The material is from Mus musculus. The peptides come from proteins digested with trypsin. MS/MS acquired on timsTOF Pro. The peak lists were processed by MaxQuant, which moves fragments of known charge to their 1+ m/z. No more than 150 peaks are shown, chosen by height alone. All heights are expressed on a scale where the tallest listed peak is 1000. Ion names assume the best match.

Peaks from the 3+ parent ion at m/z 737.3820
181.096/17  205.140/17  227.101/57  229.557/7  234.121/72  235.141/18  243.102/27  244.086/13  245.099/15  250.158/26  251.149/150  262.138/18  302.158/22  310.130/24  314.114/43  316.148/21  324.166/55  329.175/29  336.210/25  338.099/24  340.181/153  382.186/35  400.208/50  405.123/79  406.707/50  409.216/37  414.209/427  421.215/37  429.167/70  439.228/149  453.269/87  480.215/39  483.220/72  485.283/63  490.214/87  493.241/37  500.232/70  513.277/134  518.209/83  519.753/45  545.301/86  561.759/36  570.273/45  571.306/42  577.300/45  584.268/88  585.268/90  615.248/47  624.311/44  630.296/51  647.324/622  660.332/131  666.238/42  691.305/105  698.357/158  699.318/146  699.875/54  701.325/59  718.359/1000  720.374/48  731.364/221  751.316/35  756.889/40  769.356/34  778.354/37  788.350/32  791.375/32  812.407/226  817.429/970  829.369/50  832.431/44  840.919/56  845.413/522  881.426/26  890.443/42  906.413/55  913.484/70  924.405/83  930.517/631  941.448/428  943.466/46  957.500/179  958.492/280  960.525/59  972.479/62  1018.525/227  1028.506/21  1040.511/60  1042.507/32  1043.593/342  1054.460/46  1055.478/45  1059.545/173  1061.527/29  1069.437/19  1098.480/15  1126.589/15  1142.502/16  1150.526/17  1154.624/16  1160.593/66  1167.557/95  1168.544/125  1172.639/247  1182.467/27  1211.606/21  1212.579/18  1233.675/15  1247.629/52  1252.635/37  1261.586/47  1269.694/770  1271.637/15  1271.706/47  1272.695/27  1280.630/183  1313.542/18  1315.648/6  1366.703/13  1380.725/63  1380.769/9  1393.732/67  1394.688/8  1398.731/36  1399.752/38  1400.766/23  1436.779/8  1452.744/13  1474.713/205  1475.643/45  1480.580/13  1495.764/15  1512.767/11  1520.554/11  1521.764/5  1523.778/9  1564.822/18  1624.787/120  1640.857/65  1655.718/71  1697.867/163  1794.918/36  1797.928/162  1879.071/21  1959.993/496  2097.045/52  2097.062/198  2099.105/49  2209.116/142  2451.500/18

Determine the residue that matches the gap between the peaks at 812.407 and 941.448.
The gap comes to 129.041. The residue that fits is glutamate (E), residue mass 129.043.

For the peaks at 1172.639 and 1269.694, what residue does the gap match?
The spacing comes out at 97.055. That corresponds to proline (P), residue mass 97.053.

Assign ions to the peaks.
439.228 y3
647.324 y5
324.166 y5^2+
718.359 y6
817.429 y7
409.216 y7^2+
930.517 y8
1043.593 y9
1172.639 y10
1269.694 y11
1398.731 y12
699.875 y12^2+
1512.767 y13
756.889 y13^2+
1640.857 y14
1697.867 y15
1959.993 y17
2097.045 y18
251.149 b2
414.209 b3
513.277 b4
698.357 b6
812.407 b7
406.707 b7^2+
941.448 b8
519.753 b9^2+
1167.557 b10
584.268 b10^2+
1280.630 b11
1393.732 b12
1018.525 b18^2+
421.215 y3-H2O
493.241 y4-NH3
630.296 y5-NH3
701.325 y6-NH3
400.208 y7-H2O^2+
913.484 y8-NH3
1154.624 y10-H2O
1380.725 y12-H2O
1495.764 y13-NH3
840.919 y15-NH3^2+
890.443 y16-NH3^2+
1040.511 y18-NH3^2+
924.405 b8-NH3
1150.526 b10-NH3
485.283 a4
1252.635 a11
731.364 precursor-H2O^3+
227.101 int(EP)
453.269 int(PELL)

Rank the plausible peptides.
  IHYVGQNEPELLVAHAYTR (prob. 99%)

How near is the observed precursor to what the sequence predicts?
-1.7 ppm, based on a calculated m/z of 737.3833.

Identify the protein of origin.
Heme oxygenase 2 (Hmox2, O70252), residues 137 to 155.

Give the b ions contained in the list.
b2, b3, b4, b6, b7, b8, b9, b10, b11, b12 and b18.